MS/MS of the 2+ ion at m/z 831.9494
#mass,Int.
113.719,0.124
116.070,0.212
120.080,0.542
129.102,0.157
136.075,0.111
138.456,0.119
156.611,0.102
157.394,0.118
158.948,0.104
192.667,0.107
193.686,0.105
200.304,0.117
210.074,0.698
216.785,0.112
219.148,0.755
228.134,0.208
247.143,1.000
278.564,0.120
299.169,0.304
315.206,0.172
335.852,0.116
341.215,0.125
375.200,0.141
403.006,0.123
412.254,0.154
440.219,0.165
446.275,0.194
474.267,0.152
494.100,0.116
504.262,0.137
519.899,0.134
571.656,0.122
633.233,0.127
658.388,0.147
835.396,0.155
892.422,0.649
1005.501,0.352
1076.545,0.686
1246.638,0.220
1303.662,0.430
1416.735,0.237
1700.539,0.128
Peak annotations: 504.262 (y4) | 835.396 (y7 +TTE) | 892.422 (y8 +G) | 1005.501 (y9 +I) | 1076.545 (y10 +A) | 1246.638 (y12 +GI) | 1303.662 (y13 +G) | 1416.735 (y14 +I) | 247.143 (b2 +VF) | 474.267 (b5 +IGG) | 658.388 (b7 +IA) | 129.102 (y1-18) | 219.148 (a2) | 446.275 (a5) | 228.134 (int(IGG)) | 299.169 (int(GGIA)) | 341.215 (int(IGGI)) | 375.200 (int(FIGG)) | 120.080 (imm F)
Putative peptide: VFIGGIAIGTTEEDIK, probability 99%
Molecular formula: C75H123N17O25 | Backbone bonds with an ion: 9 of 15 | Source protein: Heterogeneous nuclear ribonucleoproteins A2/B1-like (LOC116286583, A0A6P8H0W0) | Observed mass: 1661.884 Da

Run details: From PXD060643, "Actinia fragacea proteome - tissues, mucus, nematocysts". Sample origin: Actinia fragacea. Enzyme: trypsin. Acquisition instrument: Q Exactive HF.